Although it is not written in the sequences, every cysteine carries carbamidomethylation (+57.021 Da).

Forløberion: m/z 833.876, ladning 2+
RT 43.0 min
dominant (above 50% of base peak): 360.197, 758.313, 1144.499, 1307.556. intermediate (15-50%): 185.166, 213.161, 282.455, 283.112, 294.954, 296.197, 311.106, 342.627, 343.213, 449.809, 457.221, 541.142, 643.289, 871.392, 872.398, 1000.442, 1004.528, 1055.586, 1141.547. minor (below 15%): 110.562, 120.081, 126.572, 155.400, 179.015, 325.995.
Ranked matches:
1. VLM(+15.99)YGSELDADHPGF (0.99)
Modified residues: oxidation on M3
Monoisotopic mass: 1665.7345 Da
Share of listed intensity explained: 68%
Neutral mass: 1665.737 Da
Peak labels: 457.221 y4, 643.289 y6, 758.313 y7, 871.392 y8, 1000.442 y9, 1144.499 y11, 1307.556 y12, 213.161 b2, 360.197 b3, 296.197 b3-CH4SO, 185.166 a2, 283.112 M(+15.99)Y-CO internal, 311.106 M(+15.99)Y internal, 120.081 immonium F

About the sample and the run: Derived from Homo sapiens. The experiment used HCD for fragmentation.